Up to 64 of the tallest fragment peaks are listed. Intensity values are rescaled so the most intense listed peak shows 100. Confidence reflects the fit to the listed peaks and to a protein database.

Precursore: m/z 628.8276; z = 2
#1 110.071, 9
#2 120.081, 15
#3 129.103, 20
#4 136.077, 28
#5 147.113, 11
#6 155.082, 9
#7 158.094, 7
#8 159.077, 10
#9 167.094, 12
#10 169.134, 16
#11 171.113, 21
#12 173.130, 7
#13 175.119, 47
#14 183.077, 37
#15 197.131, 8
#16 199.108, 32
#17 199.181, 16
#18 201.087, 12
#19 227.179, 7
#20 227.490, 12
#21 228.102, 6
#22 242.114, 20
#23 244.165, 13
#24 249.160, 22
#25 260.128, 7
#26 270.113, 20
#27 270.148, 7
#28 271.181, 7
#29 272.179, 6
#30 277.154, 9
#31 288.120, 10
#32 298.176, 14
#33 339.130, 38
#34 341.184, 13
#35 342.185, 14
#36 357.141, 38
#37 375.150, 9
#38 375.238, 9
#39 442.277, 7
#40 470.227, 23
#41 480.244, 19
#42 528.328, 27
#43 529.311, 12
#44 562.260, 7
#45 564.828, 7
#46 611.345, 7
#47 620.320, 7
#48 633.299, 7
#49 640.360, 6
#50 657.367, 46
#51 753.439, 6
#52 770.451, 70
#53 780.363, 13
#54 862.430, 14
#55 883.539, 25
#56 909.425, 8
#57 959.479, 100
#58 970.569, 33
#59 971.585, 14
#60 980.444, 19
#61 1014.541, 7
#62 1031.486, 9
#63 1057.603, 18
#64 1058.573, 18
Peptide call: TPVPSD(+57.02)IDISR (confidence 35%) or TPVPSDID(+57.02)ISR (confidence 30%) or other (confidence 35%)
Same sequence; the site is what is uncertain.
Annotation (top candidate):
- 158.094: y1-NH3
- 171.113: a2
- 175.119: y1
- 199.108: b2
- 298.176: b3
- 339.130: internal PSD(+57.02)-H2O
- 357.141: internal PSD(+57.02)
- 375.238: y3
- 470.227: internal PSD(+57.02)I
- 480.244: y8 2+
- 620.320: parent-NH3 2+
- 862.430: y7
- 959.479: y8

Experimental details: The sample material stems from Homo sapiens. Protease: trypsin. The peptide ions were fragmented by HCD; the mass spectrometer was Q Exactive HF.